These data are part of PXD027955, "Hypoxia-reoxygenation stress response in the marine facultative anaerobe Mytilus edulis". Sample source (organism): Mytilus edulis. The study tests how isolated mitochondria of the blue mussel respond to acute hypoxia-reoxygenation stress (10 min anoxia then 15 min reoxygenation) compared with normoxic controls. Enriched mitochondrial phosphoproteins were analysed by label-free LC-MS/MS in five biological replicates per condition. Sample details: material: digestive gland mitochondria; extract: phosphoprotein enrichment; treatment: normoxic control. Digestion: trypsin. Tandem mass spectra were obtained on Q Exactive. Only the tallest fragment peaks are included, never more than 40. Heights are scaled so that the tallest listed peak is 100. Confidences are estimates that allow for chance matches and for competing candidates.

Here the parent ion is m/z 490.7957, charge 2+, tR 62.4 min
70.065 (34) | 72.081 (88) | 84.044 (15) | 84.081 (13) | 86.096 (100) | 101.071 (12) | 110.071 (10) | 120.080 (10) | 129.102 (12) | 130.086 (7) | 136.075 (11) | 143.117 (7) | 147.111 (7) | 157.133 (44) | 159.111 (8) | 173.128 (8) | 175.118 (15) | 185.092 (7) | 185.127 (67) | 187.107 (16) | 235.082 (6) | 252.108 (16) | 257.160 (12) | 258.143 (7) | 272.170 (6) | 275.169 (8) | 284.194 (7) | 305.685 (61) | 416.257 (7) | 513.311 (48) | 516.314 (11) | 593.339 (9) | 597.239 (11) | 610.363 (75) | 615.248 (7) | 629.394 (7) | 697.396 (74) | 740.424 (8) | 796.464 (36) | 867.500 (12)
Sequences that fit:
1. LAVSPPGLAR (99%)
Molecular formula: C44H77N13O12; Monoisotopic mass: 979.5815 Da; Error: -4.7 ppm; Share of listed intensity explained: 79%; Bond coverage: 7 of 9; Measured neutral mass: 979.577 Da; Residues whose order the peaks leave open: G7-A9
Labelled peaks:
70.065 (34) <P immonium> | 72.081 (88) <V immonium> | 84.044 (15) <?> | 84.081 (13) <?> | 86.096 (100) <L/I immonium> | 101.071 (12) <?> | 110.071 (10) <?> | 120.080 (10) <?> | 129.102 (12) <?> | 130.086 (7) <?> | 136.075 (11) <?> | 143.117 (7) <?> | 147.111 (7) <?> | 157.133 (44) <a2+> | 159.111 (8) <internal-VS-CO> | 173.128 (8) <?> | 175.118 (15) <y1+> | 185.092 (7) <internal-SP> | 185.127 (67) <b2+> | 187.107 (16) <internal-VS> | 235.082 (6) <?> | 252.108 (16) <?> | 257.160 (12) <y5++> | 258.143 (7) <internal-AVS> | 272.170 (6) <?> | 275.169 (8) <?> | 284.194 (7) <b3+> | 305.685 (61) <y6++> | 416.257 (7) <y4+> | 513.311 (48) <y5+> | 516.314 (11) <?> | 593.339 (9) <y6-NH3+> | 597.239 (11) <?> | 610.363 (75) <y6+> | 615.248 (7) <?> | 629.394 (7) <?> | 697.396 (74) <y7+> | 740.424 (8) <?> | 796.464 (36) <y8+> | 867.500 (12) <y9+>